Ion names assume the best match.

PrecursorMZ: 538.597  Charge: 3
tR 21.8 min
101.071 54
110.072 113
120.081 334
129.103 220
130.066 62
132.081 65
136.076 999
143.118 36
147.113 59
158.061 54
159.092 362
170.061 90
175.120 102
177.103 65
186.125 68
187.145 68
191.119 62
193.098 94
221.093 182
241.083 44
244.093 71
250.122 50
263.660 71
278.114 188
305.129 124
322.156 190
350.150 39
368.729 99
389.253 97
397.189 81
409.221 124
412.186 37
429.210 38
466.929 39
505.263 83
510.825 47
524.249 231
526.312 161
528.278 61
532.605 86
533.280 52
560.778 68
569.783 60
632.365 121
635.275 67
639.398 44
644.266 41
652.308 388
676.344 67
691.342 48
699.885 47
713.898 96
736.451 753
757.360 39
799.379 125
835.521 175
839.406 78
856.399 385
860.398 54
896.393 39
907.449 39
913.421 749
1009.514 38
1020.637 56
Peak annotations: 136.076 imm. Y | 120.081 imm. F | 129.103 y1-H2O | 110.072 imm. H | 505.263 y8++ | 839.406 y6 | 560.778 y9-H2O++ | 676.344 y5 | 569.783 y9++ | 147.113 y1 | 101.071 a1 | 241.083 b2-NH3 | 644.266 b6-H2O | 757.360 b7-H2O | 429.210 y10+++ | 1009.514 y8
Proposed peptide: QEAFEGLYHTYQK - 90%
Source protein: Oligopeptidase F (DEACI_1797, A0A8S0WN92)
Probable co-eluting peptide: YGGFQDSFR, 2+, precursor 538.75. Ions: 175.120 y1 | 221.093 b2 | 278.114 b3 | 409.221 y3 | 524.249 y4 | 652.308 y5 | 799.379 y6 | 856.399 y7 | 913.421 y8

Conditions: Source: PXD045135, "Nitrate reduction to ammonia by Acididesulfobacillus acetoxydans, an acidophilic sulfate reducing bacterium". This one is from Acididesulfobacillus acetoxydans. Recorded for this sample: strain: DSM 29876; material: cells; medium: anoxic basal medium with glycerol and yeast extract; time: mid-exponential phase; treatment: nitrate as electron acceptor (20 mM nitrate). The peptides come from proteins digested with trypsin. Precursors were fragmented using HCD; instrument: Orbitrap Exploris 480.